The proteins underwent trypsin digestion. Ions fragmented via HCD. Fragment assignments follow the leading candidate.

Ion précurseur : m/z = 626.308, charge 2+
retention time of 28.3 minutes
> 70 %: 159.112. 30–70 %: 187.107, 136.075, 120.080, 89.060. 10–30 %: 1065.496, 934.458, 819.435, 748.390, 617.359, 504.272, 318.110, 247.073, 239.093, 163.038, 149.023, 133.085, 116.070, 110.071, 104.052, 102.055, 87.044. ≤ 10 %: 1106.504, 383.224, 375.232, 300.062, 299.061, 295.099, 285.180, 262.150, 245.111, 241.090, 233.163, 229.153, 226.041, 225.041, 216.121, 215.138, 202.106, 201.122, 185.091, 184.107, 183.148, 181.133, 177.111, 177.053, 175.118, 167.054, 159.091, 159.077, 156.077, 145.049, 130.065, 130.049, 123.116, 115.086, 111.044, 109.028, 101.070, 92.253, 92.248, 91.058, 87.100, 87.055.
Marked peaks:
175.118  y1 +R
262.150  y2 +S
375.232  y3 +L
504.272  y4 +E
617.359  y5 +L
748.390  y6 +M
819.435  y7 +A
934.458  y8 +D
1065.496  y9 +M
187.107  b2 +SV
159.112  a2
318.110  internal MDA
102.055  imm(E)
104.052  imm(M)
Best hit: SVMDAMLELSR
Conf.: near certain, 99%
Elemental formula: C51H90N14O18S2 | Matched intensity: 43% | Bond coverage: 9 of 10 | Peptide ends: one end was not made by the enzyme | Residues whose order the peaks leave open: S1-V2